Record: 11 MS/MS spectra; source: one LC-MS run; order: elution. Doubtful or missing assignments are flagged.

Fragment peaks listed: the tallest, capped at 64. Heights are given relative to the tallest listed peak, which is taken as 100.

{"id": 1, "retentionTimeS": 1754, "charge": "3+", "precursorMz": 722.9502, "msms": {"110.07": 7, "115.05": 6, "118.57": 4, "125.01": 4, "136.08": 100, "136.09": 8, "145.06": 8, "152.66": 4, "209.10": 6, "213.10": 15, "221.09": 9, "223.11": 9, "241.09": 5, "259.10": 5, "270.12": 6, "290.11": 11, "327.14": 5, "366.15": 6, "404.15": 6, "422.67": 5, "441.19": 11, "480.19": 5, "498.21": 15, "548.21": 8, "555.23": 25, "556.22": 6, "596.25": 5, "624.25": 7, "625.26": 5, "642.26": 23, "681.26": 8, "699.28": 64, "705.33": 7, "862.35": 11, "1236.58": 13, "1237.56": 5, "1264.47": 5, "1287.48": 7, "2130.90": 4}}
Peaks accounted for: 213.10 is y2 | 270.12 is y3 | 327.14 is y4 | 441.19 is y6 | 221.09 is y6(2+) | 498.21 is y7 | 555.23 is y8 | 642.26 is y9 | 699.28 is y10 | 862.35 is y11 | 1264.47 is y17 | 145.06 is b2 | 624.25 is y9-H2O | 681.26 is y10-H2O | 422.67 is y11-H2O(2+) | 290.11 is b3-H2O | 548.21 is b7-H2O | 1287.48 is b16-H2O | 115.05 is int. GG | 259.10 is int. GSGG | 110.07 is H immonium | 136.08 is Y immonium
Best candidate: GSYGSGGSSYGSGGGSYGSGGGGGGHG [90%]
Bonds covered: 11 of 26

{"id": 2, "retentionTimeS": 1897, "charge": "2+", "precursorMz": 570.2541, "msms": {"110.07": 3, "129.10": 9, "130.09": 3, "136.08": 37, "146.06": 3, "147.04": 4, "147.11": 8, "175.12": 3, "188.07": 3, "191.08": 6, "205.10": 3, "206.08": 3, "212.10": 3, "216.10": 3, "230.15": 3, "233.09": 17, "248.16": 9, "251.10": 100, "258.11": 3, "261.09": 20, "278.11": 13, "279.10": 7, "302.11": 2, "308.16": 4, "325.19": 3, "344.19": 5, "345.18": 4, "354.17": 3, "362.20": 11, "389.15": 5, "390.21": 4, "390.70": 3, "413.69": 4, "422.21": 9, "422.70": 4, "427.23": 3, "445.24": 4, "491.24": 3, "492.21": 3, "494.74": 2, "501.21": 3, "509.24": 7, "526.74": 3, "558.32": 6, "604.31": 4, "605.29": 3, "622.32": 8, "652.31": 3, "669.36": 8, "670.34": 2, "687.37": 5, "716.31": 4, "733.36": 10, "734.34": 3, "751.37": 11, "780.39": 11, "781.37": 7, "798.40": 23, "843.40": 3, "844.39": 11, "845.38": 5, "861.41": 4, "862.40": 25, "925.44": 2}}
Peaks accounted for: 147.11 is y1 | 248.16 is y2 | 362.20 is y3 | 509.24 is y4 | 622.32 is y5 | 751.37 is y6 | 261.09 is b2 | 389.15 is b3 | 129.10 is y1-H2O | 130.09 is y1-NH3 | 230.15 is y2-H2O | 344.19 is y3-H2O | 345.18 is y3-NH3 | 445.24 is y4-CH4SO | 491.24 is y4-H2O | 492.21 is y4-NH3 | 558.32 is y5-CH4SO | 604.31 is y5-H2O | 605.29 is y5-NH3 | 687.37 is y6-CH4SO | 733.36 is y6-H2O | 734.34 is y6-NH3 | 861.41 is y7-H2O | 862.40 is y7-NH3 | 233.09 is a2 | 136.08 is Y immonium
Best candidate: D[-18.0106]YQELM[+15.9949]NTK [80%]

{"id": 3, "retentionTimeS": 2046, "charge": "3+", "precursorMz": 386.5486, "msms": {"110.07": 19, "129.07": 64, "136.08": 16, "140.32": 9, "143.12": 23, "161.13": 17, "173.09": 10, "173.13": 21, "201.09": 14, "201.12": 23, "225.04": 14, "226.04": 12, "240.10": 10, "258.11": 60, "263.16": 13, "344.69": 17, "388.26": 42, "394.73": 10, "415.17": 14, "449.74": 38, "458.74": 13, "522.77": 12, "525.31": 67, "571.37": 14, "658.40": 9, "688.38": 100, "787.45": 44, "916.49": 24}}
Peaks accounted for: no ion series assigned
Best candidate: not identified

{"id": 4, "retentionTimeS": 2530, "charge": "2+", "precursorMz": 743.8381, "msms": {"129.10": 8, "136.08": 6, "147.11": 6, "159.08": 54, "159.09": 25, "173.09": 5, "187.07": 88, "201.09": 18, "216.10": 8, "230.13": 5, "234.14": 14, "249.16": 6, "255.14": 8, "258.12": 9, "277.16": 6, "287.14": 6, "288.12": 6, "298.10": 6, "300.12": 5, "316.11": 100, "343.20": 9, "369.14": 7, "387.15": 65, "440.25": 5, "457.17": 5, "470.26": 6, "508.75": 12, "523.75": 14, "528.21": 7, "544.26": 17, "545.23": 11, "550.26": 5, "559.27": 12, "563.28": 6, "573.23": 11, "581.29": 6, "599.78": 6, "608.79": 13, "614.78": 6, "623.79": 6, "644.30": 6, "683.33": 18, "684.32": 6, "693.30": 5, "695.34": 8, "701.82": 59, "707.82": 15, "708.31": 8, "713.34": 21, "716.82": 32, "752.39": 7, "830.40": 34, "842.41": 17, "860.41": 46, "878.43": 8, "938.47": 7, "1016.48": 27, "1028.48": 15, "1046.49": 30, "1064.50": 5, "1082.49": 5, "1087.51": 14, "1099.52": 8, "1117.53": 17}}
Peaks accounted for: 147.11 is y1 | 234.14 is y2 | 187.07 is b2 | 316.11 is b3 | 387.15 is b4 | 573.23 is b5 | 129.10 is y1-H2O | 298.10 is b3-H2O | 369.14 is b4-H2O | 159.08 is a2 | 288.12 is a3 | 545.23 is a5 | 159.09 is W immonium
Best candidate: DAEAWFNEK[+162.0528]SK [90%]
Bonds covered: 6 of 10

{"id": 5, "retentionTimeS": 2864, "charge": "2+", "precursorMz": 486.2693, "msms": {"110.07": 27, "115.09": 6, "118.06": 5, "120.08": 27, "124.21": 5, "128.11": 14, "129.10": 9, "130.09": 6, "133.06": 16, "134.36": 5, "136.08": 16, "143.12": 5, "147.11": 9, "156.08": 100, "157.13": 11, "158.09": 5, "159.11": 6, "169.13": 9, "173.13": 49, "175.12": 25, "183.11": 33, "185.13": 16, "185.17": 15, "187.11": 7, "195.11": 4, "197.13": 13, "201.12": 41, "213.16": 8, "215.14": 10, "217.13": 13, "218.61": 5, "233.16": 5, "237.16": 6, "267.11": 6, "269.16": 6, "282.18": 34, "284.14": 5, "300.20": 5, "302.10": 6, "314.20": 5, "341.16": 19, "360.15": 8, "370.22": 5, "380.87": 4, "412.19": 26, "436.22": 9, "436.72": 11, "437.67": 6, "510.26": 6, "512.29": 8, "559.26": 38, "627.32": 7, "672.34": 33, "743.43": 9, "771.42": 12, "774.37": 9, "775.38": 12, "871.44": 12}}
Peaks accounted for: 156.08 is y1 | 284.14 is y2 | 341.16 is y3 | 412.19 is y4 | 559.26 is y5 | 672.34 is y6 | 771.42 is y7 | 201.12 is b2 | 300.20 is b3 | 267.11 is y2-NH3 | 183.11 is b2-H2O | 282.18 is b3-H2O | 173.13 is a2 | 185.17 is int. VL-CO | 213.16 is int. VL | 110.07 is H immonium | 120.08 is F immonium
Best candidate: VTVLFAGQH [99%]
Bonds covered: 7 of 8

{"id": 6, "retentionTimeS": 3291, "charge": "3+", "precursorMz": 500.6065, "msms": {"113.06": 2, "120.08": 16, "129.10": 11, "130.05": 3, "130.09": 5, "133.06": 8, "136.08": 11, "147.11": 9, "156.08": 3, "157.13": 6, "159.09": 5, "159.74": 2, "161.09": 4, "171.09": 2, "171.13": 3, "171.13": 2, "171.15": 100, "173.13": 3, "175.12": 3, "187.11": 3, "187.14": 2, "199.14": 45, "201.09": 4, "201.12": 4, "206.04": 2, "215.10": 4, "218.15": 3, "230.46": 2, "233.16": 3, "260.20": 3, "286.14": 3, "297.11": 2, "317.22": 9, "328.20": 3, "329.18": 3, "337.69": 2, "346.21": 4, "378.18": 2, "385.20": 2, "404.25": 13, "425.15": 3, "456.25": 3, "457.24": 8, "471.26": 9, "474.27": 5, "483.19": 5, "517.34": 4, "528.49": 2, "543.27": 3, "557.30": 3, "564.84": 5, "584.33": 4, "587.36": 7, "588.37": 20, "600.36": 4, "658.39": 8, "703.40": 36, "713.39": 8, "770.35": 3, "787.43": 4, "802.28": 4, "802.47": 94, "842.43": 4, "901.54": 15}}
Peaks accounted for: 147.11 is y1 | 218.15 is y2 | 346.21 is y3 | 474.27 is y4 | 587.36 is y5 | 658.39 is y6 | 787.43 is y7 | 471.26 is b4 | 713.39 is b6 | 842.43 is b7 | 457.24 is b8(2+) | 129.10 is y1-H2O | 130.09 is y1-NH3 | 201.12 is y2-NH3 | 329.18 is y3-NH3
Best candidate: KLNDLEEALQQAK [90%]
Bonds covered: 8 of 12

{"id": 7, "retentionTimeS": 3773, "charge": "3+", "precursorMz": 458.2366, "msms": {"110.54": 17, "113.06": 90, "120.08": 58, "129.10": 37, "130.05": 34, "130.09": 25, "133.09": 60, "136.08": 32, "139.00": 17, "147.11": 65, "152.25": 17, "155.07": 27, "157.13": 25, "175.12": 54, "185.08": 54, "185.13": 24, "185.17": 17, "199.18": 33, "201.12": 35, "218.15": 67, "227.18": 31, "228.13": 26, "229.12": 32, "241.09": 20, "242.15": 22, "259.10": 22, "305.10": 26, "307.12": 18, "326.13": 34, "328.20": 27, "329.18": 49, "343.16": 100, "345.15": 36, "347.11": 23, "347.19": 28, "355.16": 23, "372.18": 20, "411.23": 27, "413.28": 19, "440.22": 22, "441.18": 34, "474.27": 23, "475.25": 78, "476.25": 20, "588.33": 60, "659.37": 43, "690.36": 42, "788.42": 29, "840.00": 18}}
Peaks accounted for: 147.11 is y1 | 218.15 is y2 | 347.19 is y3 | 475.25 is y4 | 588.33 is y5 | 659.37 is y6 | 788.42 is y7 | 228.13 is b2 | 343.16 is b3 | 129.10 is y1-H2O | 130.09 is y1-NH3 | 201.12 is y2-NH3 | 329.18 is y3-H2O | 326.13 is b3-NH3
Best candidate: LNDLEEALQQ[+0.9840]AK [65%]; alternatively LNDLEEALQ[+0.9840]QAK [30%]

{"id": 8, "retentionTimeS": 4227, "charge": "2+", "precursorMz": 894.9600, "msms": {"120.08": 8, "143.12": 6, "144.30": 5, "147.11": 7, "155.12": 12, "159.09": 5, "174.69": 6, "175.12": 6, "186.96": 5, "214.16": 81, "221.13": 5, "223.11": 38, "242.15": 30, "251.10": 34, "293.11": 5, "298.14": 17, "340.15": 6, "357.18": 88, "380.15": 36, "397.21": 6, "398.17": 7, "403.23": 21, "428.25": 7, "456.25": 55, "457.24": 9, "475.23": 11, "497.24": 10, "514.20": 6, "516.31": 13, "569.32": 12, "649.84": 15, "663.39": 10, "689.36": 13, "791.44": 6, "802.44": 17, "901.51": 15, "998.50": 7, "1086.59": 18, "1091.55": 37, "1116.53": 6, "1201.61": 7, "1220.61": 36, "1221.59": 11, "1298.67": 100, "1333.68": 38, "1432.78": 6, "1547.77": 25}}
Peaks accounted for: 147.11 is y1 | 403.23 is y4 | 516.31 is y5 | 663.39 is y6 | 791.44 is y7 | 1091.55 is y10 | 1220.61 is y11 | 1333.68 is y12 | 357.18 is b3 | 456.25 is b4 | 569.32 is b5 | 340.15 is b3-NH3 | 428.25 is a4 | 120.08 is F immonium
Best candidate: NIEVLEGNEQFINAAK [99%]
Bonds covered: 9 of 15

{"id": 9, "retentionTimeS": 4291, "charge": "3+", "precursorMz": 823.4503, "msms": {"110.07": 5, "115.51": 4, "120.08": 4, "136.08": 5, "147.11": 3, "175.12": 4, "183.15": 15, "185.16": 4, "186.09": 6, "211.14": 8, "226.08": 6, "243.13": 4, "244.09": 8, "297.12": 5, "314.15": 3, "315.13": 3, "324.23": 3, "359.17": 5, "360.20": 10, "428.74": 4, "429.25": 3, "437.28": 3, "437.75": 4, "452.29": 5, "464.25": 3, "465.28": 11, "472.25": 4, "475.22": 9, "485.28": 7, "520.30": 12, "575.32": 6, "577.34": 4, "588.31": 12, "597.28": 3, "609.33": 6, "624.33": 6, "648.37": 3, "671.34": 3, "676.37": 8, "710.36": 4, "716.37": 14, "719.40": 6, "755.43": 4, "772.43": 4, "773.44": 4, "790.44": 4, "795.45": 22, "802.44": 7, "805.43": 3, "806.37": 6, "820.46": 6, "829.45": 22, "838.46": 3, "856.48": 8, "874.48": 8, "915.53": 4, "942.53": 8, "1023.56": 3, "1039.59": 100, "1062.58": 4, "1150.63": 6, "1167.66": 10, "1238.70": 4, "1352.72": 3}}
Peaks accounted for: 175.12 is y1 | 360.20 is y3 | 475.22 is y4 | 588.31 is y5 | 716.37 is y6 | 829.45 is y7 | 942.53 is y8 | 1039.59 is y9 | 520.30 is y9(2+) | 1167.66 is y10 | 1238.70 is y11 | 1352.72 is y12 | 773.44 is b6 | 874.48 is b7 | 437.75 is b7(2+) | 820.46 is b14(2+) | 1150.63 is y10-NH3 | 575.32 is y10-H2O(2+) | 1023.56 is y19-H2O(2+) | 755.43 is b6-H2O | 856.48 is b7-H2O | 428.74 is b7-H2O(2+) | 485.28 is b8-H2O(2+) | 183.15 is int. PI-CO | 186.09 is int. NA | 211.14 is int. PI | 226.08 is int. EN-H2O | 243.13 is int. IE | 244.09 is int. EN | 297.12 is int. ENA-H2O | 314.15 is int. NAQ | 315.13 is int. ENA | 324.23 is int. PIL | 452.29 is int. QPIL
Best candidate: NK[+162.0528]IIAATIENAQPILQIDNAR [85%]
Bonds covered: 13 of 20

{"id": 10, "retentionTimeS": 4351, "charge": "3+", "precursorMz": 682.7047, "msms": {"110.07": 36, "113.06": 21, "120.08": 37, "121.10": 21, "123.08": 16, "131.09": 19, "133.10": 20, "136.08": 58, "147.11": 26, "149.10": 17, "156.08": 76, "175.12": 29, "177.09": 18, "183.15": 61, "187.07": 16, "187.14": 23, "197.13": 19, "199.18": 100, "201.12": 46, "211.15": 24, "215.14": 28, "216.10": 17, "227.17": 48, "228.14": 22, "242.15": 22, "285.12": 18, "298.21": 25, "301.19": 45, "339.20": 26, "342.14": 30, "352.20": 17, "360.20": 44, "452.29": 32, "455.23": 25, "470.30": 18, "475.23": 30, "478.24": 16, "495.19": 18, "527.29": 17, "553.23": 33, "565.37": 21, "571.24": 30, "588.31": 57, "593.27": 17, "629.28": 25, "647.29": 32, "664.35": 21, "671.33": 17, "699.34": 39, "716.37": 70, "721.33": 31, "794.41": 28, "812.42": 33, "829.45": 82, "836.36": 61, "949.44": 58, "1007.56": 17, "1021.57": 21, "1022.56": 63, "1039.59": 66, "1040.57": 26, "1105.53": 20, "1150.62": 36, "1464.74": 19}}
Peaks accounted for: 175.12 is y1 | 360.20 is y3 | 475.23 is y4 | 588.31 is y5 | 716.37 is y6 | 829.45 is y7 | 227.17 is b2 | 699.34 is y6-NH3 | 812.42 is y7-NH3 | 199.18 is a2 | 1022.56 is precursor(2+)
Best candidate: IISSTTTNANVILQIDNAR as its M+2 isotope [40%]; alternatively IISSTTTNAN[+0.9840]VILQIDNAR as its M+1 isotope [25%]; alternatively IISSTTTN[+0.9840]ANVILQIDNAR as its M+1 isotope [25%]

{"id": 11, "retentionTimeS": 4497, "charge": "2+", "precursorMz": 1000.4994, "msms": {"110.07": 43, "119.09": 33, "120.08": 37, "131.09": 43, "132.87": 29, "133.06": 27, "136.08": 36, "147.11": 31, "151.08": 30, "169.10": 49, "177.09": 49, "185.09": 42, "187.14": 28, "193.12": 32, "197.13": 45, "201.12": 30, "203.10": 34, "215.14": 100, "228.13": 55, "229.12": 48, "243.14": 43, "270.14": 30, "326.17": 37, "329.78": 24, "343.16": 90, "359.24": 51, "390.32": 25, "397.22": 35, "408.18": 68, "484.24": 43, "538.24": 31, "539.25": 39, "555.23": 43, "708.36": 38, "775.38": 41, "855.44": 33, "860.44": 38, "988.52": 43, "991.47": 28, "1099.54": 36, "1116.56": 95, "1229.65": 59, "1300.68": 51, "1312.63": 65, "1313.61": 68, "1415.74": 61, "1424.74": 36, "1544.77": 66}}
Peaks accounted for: 359.24 is y3 | 860.44 is y7 | 988.52 is y8 | 1116.56 is y9 | 1229.65 is y10 | 1300.68 is y11 | 1415.74 is y12 | 708.36 is y12(2+) | 1544.77 is y13 | 228.13 is b2 | 343.16 is b3 | 1099.54 is y9-NH3
Best candidate: LNDLEDALQQAK[+58.0055]EDLAR [70%]

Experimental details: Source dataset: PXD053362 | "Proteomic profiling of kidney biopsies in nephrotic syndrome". Biological source: Homo sapiens. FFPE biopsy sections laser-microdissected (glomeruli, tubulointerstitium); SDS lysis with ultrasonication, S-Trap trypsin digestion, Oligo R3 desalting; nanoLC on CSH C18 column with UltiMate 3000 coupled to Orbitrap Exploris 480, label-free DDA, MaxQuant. The sample: material: laser-microdissected kidney biopsy tissue (FFPE); clinical group: idiopathic nephrotic syndrome. The protease used was trypsin. Instrument: Orbitrap Exploris 480, HCD.